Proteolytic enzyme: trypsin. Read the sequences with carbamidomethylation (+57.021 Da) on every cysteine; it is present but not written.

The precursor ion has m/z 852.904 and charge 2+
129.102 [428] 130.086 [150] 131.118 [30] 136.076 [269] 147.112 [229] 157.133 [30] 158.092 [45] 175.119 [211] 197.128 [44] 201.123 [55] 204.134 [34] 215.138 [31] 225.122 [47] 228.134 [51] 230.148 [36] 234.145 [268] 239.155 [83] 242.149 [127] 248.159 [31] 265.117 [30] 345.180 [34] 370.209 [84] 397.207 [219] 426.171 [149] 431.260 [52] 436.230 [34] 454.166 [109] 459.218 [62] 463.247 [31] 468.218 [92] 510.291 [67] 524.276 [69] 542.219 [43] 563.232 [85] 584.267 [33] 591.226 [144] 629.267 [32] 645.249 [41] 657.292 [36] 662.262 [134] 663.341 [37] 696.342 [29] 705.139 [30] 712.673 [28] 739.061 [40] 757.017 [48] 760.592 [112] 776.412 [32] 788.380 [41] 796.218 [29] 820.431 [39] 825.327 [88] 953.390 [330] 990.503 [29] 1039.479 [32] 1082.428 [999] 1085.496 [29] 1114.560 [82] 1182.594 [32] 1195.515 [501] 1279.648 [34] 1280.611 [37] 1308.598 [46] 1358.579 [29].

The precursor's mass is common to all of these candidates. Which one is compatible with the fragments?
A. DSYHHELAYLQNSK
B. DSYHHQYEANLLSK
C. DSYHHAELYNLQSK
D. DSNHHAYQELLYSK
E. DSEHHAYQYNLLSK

Candidate D: DSNHHAYQELLYSK.

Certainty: almost certain
Peak labels: 1082.43 b9; 1195.52 b10; 129.10 y1-H2O; 953.39 b8; 136.08 immonium Y; 234.15 y2; 147.11 y1; 397.21 y3; 130.09 y1-NH3; 426.17 a4; 591.23 b5; 662.26 b6; 454.17 b4; 825.33 b7; 563.23 a5; 510.29 y4; 1308.60 b11